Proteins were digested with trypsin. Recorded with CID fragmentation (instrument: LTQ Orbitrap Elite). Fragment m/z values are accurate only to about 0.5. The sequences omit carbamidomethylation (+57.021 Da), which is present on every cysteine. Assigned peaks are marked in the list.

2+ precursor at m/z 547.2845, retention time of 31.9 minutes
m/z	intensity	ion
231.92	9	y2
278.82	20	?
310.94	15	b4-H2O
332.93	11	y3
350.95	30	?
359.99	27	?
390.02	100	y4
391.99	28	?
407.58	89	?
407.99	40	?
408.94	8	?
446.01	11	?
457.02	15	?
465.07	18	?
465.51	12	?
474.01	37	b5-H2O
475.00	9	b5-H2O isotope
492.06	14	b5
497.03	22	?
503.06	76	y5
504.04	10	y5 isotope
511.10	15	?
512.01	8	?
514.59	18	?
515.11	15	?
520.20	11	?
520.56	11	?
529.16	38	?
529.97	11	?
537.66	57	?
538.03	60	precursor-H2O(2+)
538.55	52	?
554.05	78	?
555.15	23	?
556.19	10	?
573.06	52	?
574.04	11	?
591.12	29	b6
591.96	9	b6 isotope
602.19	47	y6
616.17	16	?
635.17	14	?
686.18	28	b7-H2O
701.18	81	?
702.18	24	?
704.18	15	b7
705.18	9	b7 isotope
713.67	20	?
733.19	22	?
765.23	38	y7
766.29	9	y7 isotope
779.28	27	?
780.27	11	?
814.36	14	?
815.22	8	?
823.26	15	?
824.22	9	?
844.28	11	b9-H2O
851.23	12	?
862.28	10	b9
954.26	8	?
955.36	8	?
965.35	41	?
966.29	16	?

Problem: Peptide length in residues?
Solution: It contains 11 residues.

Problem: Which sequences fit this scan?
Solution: EAGAYVIGTGR
Certainty: 99%

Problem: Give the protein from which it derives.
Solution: NADP-dependent oxidoreductase (ELI03_33205, A0A4Q8X6P7, Rhizobium leguminosarum), residues 168 to 178; it is shared, with other genes numbering 2.